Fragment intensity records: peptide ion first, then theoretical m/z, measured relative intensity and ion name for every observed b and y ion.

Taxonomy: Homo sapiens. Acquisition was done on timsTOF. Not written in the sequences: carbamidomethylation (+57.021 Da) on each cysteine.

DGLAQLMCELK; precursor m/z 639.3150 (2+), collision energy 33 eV
260.197 [40.4] (y2)
286.140 [25.1] (b3)
357.177 [45.8] (b4)
389.239 [38.6] (y3)
485.235 [54.2] (b5)
549.270 [49.8] (y4)
598.320 [60.5] (b6)
680.311 [39.9] (y5)
729.360 [62.4] (b7)
793.395 [19.7] (y6)
921.453 [96.4] (y7)
992.490 [100.0] (y8)
1018.433 [19.7] (b9)
1105.574 [17.5] (y9)

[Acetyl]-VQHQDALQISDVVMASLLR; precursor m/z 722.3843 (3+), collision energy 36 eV
361.167 [19.9] (b6^2+)
401.287 [42.8] (y3)
407.204 [26.5] (b3)
417.709 [72.9] (b7^2+)
481.738 [65.8] (b8^2+)
488.319 [41.3] (y4)
535.262 [53.6] (b4)
538.280 [65.3] (b9^2+)
545.800 [63.3] (y10^2+)
559.356 [53.6] (y5)
639.310 [75.5] (b11^2+)
650.289 [64.8] (b5)
688.844 [42.8] (b12^2+)
690.397 [31.1] (y6)
721.326 [41.3] (b6)
722.913 [23.5] (y13^2+)
738.378 [25.5] (b13^2+)
789.465 [39.3] (y7)
834.410 [100.0] (b7)
839.417 [28.6] (b15^2+)
888.534 [47.9] (y8)
948.504 [31.6] (y17^2+)
962.469 [22.4] (b8)
1003.560 [23.5] (y9)
1075.553 [31.1] (b9)
1090.593 [19.4] (y10)
1203.677 [24.5] (y11)
1277.612 [35.2] (b11)

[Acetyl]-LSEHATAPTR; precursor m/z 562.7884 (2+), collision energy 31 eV
373.219 [44.6] (y3)
444.257 [34.4] (y4)
509.235 [99.0] (b4)
545.304 [100.0] (y5)
580.273 [83.6] (b5)
616.341 [49.2] (y6)
752.357 [17.9] (b7)
753.400 [61.0] (y7)
849.410 [20.0] (b8)
882.443 [28.7] (y8)
950.458 [23.6] (b9)
969.475 [29.7] (y9)

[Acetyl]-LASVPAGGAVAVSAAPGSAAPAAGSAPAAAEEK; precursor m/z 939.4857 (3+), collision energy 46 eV
314.171 [56.0] (b3)
413.239 [31.4] (b4)
547.272 [55.5] (y5)
585.293 [100.0] (y13^2+)
620.812 [21.5] (y14^2+)
695.372 [62.3] (b8)
715.362 [27.2] (y7)
776.884 [91.1] (y18^2+)
786.399 [27.2] (y8)
812.402 [50.8] (y19^2+)
873.431 [29.3] (y9)
930.453 [85.4] (y10)
936.515 [40.8] (b11)
1001.490 [45.6] (y11)
1035.583 [27.2] (b12)
1122.615 [14.1] (b13)
1169.580 [59.7] (y13)
1202.609 [58.6] (y29^2+)
1240.617 [71.7] (y14)
1552.760 [16.2] (y18)

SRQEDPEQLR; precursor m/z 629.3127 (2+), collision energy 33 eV
372.199 [37.1] (b3)
501.242 [39.8] (b4)
616.269 [100.0] (b5)
642.357 [38.2] (y5)
757.384 [23.1] (y6)
842.364 [38.2] (b7)
970.422 [24.2] (b8)
1083.506 [38.2] (b9)

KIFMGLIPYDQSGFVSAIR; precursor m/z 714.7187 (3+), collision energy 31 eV
242.186 [18.8] (b2)
402.246 [86.5] (b7^2+)
520.295 [75.9] (b4)
577.317 [31.2] (b5)
670.336 [88.8] (y12^2+)
690.401 [86.5] (b6)
692.409 [22.4] (y6)
726.878 [56.5] (y13^2+)
749.430 [100.0] (y7)
803.485 [70.0] (b7)
848.942 [58.8] (b15^2+)
877.451 [46.5] (y16^2+)
892.458 [80.0] (b16^2+)
1007.527 [99.4] (y18^2+)

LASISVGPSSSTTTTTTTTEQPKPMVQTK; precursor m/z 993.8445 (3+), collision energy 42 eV
472.277 [100.0] (b5)
571.345 [82.9] (b6)
703.381 [28.5] (y6)
1176.584 [31.7] (y22^2+)
1205.094 [78.0] (y23^2+)
1298.145 [39.0] (y25^2+)

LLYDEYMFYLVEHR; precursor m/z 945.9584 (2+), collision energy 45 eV
227.175 [26.1] (b2)
390.239 [27.2] (b3)
441.220 [100.0] (y3)
505.266 [17.2] (b4)
540.289 [30.2] (y4)
634.308 [53.7] (b5)
653.373 [43.7] (y5)
816.436 [18.3] (y6)
928.412 [19.4] (b7)
963.505 [42.9] (y7)
1075.480 [29.9] (b8)
1094.545 [14.6] (y8)
1257.609 [13.8] (y9)
1386.651 [26.1] (y10)

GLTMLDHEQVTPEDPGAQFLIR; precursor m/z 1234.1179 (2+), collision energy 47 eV
548.355 [100.0] (y4)
901.525 [41.9] (y8)
1225.588 [72.4] (b11)
1242.648 [39.0] (y11)
1451.683 [27.6] (b13)
1566.710 [74.3] (b14)

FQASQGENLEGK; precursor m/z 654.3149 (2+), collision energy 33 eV
276.134 [65.5] (b2)
347.171 [33.9] (b3)
434.203 [55.8] (b4)
446.261 [49.7] (y4)
560.304 [49.1] (y5)
562.262 [70.3] (b5)
689.346 [78.8] (y6)
746.368 [45.5] (y7)
748.326 [64.3] (b7)
874.427 [26.0] (y8)
961.458 [83.0] (y9)
975.453 [27.9] (b9)
1032.496 [100.0] (y10)
1104.496 [30.3] (b10)

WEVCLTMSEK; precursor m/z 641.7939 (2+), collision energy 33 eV
316.129 [34.4] (b2)
363.187 [51.3] (y3)
415.198 [63.6] (b3)
494.228 [44.2] (y4)
575.228 [21.4] (b4)
595.276 [100.0] (y5)
708.360 [58.4] (y6)
789.360 [82.5] (b6)
868.390 [96.1] (y7)
920.400 [33.1] (b7)
967.459 [40.9] (y8)
1096.501 [52.6] (y9)

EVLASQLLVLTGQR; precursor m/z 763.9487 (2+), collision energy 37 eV
229.118 [21.1] (b2)
303.178 [12.4] (y2)
342.202 [18.7] (b3)
360.199 [33.5] (y3)
413.239 [52.4] (b4)
461.247 [48.6] (y4)
500.271 [23.4] (b5)
574.331 [100.0] (y5)
628.330 [22.7] (b6)
673.399 [71.3] (y6)
741.414 [17.2] (b7)
786.483 [65.1] (y7)
854.498 [26.6] (b8)
899.567 [46.4] (y8)
953.567 [12.9] (b9)
1027.626 [16.3] (y9)
1066.651 [14.8] (b10)
1114.658 [59.1] (y10)
1167.698 [6.9] (b11)
1185.695 [16.3] (y11)
1298.779 [17.9] (y12)